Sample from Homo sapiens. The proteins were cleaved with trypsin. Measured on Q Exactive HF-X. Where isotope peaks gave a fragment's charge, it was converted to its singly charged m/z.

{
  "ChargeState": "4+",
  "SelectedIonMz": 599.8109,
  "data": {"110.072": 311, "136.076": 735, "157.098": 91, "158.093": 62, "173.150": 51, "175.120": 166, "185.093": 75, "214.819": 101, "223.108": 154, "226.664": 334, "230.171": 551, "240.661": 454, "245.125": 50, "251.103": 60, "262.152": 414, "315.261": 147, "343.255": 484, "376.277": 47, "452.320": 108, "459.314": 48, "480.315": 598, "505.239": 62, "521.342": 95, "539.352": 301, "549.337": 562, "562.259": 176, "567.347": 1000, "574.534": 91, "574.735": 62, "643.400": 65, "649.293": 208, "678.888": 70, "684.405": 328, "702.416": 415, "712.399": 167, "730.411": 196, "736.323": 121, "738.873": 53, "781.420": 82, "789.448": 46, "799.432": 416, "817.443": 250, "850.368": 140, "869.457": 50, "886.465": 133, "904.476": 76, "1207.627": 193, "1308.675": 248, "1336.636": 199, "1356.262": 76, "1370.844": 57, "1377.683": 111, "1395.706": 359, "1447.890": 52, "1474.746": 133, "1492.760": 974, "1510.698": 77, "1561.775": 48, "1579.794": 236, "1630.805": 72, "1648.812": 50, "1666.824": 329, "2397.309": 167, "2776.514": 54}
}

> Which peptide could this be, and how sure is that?
(tmt)-LHSYSSPSTK(tmt)NSSGGGESR [secure, 99%]

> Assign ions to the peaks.
110.072 is immonium H; 136.076 is immonium Y; 157.098 is int SP-CO; 158.093 is y1-NH3; 175.120 is y1; 185.093 is int SP; 223.108 is int SY-CO; 230.171 is intact tag; 240.661 is b2^2; 245.125 is y2-NH3; 251.103 is int SY; 262.152 is y2; 315.261 is a1; 343.255 is b1; 452.320 is a2; 459.314 is int TK(tmt); 480.315 is b2; 505.239 is y5; 539.352 is a3; 549.337 is b3-H2O; 562.259 is y6; 567.347 is b3; 643.400 is int PSTK(tmt); 649.293 is y7; 702.416 is a4; 712.399 is b4-H2O; 730.411 is b4; 736.323 is y8; 789.448 is a5; 799.432 is b5-H2O; 817.443 is b5; 850.368 is y9; 886.465 is b6-H2O; 904.476 is b6; 1207.627 is y10; 1308.675 is y11; 1395.706 is y12; 1474.746 is y13-H2O; 1492.760 is y13; 1561.775 is y14-H2O; 1579.794 is y14; 1648.812 is y15-H2O; 1666.824 is y15